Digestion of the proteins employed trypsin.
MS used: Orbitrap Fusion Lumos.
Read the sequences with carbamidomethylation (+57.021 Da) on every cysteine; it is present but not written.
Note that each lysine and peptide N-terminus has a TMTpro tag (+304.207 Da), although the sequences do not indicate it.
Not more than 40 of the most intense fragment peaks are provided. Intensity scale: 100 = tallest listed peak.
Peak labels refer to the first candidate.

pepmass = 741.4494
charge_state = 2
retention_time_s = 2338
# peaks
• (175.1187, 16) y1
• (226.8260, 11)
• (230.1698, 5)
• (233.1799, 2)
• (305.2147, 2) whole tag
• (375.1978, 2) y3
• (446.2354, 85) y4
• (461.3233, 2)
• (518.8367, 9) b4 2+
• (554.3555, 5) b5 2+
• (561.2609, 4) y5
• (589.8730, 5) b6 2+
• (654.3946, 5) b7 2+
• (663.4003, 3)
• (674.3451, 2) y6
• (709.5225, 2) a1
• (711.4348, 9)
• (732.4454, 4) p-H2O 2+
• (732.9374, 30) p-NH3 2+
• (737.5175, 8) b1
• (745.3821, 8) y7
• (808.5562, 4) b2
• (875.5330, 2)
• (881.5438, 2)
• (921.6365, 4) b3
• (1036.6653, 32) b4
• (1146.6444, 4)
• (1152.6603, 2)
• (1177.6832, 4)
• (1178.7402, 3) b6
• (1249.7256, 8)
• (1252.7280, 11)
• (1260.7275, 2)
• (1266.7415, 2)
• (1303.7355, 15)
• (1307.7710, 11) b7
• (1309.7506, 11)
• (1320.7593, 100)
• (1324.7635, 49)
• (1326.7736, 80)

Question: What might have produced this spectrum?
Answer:
- KAIDAAER [very high]

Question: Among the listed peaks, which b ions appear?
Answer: b1, b2, b3, b4, b5, b6 and b7.

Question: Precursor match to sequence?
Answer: The theoretical value, m/z 741.4502, yields a relative error of -1.1 ppm.